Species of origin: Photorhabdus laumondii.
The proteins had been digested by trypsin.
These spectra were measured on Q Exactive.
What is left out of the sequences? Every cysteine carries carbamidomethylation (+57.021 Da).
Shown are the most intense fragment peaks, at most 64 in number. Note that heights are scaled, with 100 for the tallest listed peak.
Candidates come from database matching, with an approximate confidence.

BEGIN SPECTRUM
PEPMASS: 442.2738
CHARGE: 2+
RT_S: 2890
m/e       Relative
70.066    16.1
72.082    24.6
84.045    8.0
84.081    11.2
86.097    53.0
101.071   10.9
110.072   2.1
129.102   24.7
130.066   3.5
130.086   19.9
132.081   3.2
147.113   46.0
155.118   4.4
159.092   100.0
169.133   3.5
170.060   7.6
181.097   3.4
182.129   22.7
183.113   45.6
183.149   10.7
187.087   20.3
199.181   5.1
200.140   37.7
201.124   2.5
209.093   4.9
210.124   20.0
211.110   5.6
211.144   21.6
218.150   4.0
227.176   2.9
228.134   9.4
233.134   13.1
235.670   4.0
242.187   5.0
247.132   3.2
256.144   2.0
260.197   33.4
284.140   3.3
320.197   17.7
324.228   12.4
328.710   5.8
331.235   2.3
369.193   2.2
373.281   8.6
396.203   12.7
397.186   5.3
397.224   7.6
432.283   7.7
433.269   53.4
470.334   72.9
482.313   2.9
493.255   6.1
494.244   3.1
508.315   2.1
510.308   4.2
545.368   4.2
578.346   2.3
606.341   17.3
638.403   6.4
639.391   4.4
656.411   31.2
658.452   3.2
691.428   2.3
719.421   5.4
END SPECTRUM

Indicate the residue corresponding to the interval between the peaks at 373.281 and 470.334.
Subtraction gives 97.053, which matches the residue mass of proline (P) (97.053).

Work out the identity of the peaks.
y1 147.113 | y2 260.197 | y3 373.281 | y4 470.334 | y4++ 235.670 | y5 656.411 | y5++ 328.710 | b2 228.134 | y1-H2O 129.102 | y1-NH3 130.086 | y2-H2O 242.187 | y5-NH3 639.391 | y5-NH3++ 320.197 | b2-H2O 210.124 | b2-NH3 211.110 | b3-H2O 396.203 | b3-NH3 397.186 | b4-H2O 493.255 | b4-NH3 494.244 | b5-H2O 606.341 | b6-H2O 719.421 | a1 101.071 | a2 200.140 | p-H2O++ 433.269 | internal PL-CO 183.149 | internal LL-CO 199.181 | internal PL 211.144 | internal LL 227.176 | internal WP-CO 256.144 | internal WP 284.140 | internal PLL 324.228 | internal WPL 397.224 | internal WPLL 510.308 | imm P 70.066 | imm V 72.082 | imm Q-NH3 84.045 | imm K-NH3 84.081 | imm L/I 86.097 | imm W 159.092

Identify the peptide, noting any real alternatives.
QVWPLLK 0.99

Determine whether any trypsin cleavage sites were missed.
None present.

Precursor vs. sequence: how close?
The deviation from the calculated m/z of 442.2736 is +0.4 ppm.

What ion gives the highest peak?
m/z 159.092 corresponds to imm W, i.e. the immonium ion of tryptophan.

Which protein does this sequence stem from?
Zinc-binding dehydrogenase (GPY51_04005, A0A6L9JMU7), residues 292 to 298.